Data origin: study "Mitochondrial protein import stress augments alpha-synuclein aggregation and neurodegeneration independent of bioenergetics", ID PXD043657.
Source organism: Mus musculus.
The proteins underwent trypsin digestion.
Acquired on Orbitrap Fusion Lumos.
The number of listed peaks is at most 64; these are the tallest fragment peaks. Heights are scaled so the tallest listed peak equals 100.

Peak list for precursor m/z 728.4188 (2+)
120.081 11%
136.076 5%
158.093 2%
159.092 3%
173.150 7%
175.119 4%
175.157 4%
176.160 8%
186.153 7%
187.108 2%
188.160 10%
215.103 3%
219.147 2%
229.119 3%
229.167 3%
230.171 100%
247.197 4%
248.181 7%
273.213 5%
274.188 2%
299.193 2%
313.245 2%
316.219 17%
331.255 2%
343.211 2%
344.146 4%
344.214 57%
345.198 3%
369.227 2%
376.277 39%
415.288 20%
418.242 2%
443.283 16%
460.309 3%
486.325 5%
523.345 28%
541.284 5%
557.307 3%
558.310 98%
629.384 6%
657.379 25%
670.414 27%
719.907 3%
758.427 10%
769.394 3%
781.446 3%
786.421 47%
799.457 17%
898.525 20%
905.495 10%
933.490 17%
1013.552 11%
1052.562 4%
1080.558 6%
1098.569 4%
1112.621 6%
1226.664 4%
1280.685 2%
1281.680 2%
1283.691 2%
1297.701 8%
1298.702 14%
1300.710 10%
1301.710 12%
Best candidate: (+229.16)-NVDVEFFK(+229.16)
Chance of being right: 99%
Not ruled out: -
Mods: a TMT 6/10/11-plex tag on the N-terminus and a TMT 6/10/11-plex tag on K8; Elemental formula: C63[13C]8H108N12[15N]2O18; Intensity explained: 80%; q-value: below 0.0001; Source protein: Microtubule-associated protein 1B (Map1b, P14873); Protein positions: 2367-2374; Organism: Mus musculus; Precursor neutral mass: 1454.823 Da; Order not fixed by the main ion series: none
Fragment ions:
120.081 → Imm-F
187.108 → int. VD-CO
215.103 → int. VD
229.119 → int. VE
230.171 → cleaved tag
316.219 → a1
344.146 → int. DVE
344.214 → b1
376.277 → y1
415.288 → a2
443.283 → b2
523.345 → y2
541.284 → b3-NH3
558.310 → b3
629.384 → a4
657.379 → b4
670.414 → y3
719.907 → precursor-NH3²⁺
758.427 → a5
769.394 → b5-NH3
781.446 → y4-H2O
786.421 → b5
799.457 → y4
898.525 → y5
905.495 → a6
933.490 → b6
1013.552 → y6
1052.562 → a7
1080.558 → b7
1112.621 → y7